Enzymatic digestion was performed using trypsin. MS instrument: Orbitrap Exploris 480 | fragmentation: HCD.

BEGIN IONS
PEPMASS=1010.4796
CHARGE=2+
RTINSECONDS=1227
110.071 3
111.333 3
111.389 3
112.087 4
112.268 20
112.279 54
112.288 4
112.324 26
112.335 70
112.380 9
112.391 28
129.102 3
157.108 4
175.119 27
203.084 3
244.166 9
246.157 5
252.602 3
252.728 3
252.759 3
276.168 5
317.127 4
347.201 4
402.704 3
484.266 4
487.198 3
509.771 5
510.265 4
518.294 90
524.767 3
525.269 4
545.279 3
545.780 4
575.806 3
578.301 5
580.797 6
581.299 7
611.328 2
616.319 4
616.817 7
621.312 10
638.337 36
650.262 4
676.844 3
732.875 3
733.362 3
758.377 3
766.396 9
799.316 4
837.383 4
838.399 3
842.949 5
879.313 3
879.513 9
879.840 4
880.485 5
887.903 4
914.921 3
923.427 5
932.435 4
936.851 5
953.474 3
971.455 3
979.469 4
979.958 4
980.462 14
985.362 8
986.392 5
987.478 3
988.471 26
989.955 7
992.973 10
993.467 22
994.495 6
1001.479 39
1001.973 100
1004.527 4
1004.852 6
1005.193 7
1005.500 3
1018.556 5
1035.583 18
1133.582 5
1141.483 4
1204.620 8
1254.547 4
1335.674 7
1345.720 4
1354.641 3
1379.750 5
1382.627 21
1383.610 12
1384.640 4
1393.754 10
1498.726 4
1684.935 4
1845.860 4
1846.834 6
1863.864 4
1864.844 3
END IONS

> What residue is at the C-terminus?
R, that is, arginine.

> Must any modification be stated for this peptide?
No, there is none to report.

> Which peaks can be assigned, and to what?
y_1 +R: 175.12
y_2 +A: 246.16
y_3 +T: 347.20
y_4 +H: 484.27
y_6 +PG: 638.34
y_7 +Q: 766.40
y_9 +RL: 1035.58
y_9++: 518.29
y_10++ +D: 575.81
y_11++ +A: 611.33
y_12++ +M: 676.84
y_13++ +Y: 758.38
y_17++: 953.47
b_4: 317.13
b_8: 799.32
b_10 +AD: 985.36
b_11 +R: 1141.48
b_12 +L: 1254.55
b_13 +Q: 1382.63
b_16++ +PGH: 837.38
b_17++ +T: 887.90
b_18 +A: 1845.86
b_18++: 923.43
y_1-H2O: 157.11
y_6-NH3: 621.31
y_9-NH3: 1018.56
y_9-NH3++: 509.77
y_10-NH3: 1133.58
y_11-NH3: 1204.62
y_12-NH3: 1335.67
y_13-NH3: 1498.73
b_6-H2O: 487.20
b_7-H2O: 650.26
b_18-NH3++: 914.92
p-H2O++: 1001.48
p-NH3++: 1001.97
internal VC: 203.08
imm H: 110.07
imm R-NH3: 112.09

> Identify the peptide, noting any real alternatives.
- GGVCSTYMADRLQPGHTAR [99%]

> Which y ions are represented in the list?
y1, y2, y3, y4, y6, y7, y9, y10, y11, y12, y13 and y17.

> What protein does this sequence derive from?
assimilatory sulfite reductase (NADPH) (Amuc_0631, B2UPJ1), residues 196 to 214.

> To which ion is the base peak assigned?
The identity of the m/z 1001.973 peak is p-NH3++: the whole peptide after loss of ammonia.